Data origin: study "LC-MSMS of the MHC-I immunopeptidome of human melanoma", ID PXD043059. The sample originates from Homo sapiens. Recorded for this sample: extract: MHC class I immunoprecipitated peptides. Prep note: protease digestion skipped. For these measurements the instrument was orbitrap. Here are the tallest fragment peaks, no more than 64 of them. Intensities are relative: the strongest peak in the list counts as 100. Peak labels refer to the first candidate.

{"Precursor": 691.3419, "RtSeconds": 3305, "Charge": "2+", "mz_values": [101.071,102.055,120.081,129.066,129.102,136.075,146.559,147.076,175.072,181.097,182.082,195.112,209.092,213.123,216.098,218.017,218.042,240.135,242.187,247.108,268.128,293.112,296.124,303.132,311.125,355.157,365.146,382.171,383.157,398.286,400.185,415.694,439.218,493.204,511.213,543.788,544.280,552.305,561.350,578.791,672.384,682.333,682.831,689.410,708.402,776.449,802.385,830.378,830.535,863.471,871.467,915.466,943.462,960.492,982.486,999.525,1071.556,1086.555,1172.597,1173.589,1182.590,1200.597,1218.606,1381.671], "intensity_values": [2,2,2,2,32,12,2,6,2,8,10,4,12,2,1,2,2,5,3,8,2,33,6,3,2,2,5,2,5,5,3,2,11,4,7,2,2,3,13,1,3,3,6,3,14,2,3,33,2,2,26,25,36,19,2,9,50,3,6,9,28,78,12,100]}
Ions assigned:
1381.671 p
1200.597 b10
1071.556 b9
943.462 b8
830.378 b7
293.112 y2-H2O
1182.590 b10-H2O
871.467 y6
915.466 a8
708.402 y5
561.350 int YRIK
136.075 Y immonium
209.092 b2
439.218 y3
182.082 y1
999.525 y7
1173.589 y9
181.097 a2
511.213 b5
682.831 p-NH3(2+)
1172.597 a10
147.076 int SS-CO
296.124 b3
398.286 int RIK
365.146 b4-H2O
383.157 b4
493.204 b5-H2O
682.333 p-H2O(2+)
242.187 int IK
802.385 a7
1086.555 y8
552.305 y4
400.185 int PSSQ
303.132 int SSQ
543.788 y8(2+)
101.071 Q immonium
102.055 E immonium
415.694 b7(2+)
175.072 int SS
268.128 a3
311.125 y2
578.791 y9-NH3(2+)
216.098 int SQ
Peptide: (pyro)-QPSSQYRIKEY (99%)
Elemental formula: C62H92N16O20
Monoisotopic mass: 1380.6674 Da
Backbone bonds with an ion: 9 of 10
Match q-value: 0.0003
Taxon: Homo sapiens
Order not fixed by the main ion series: Q1-P2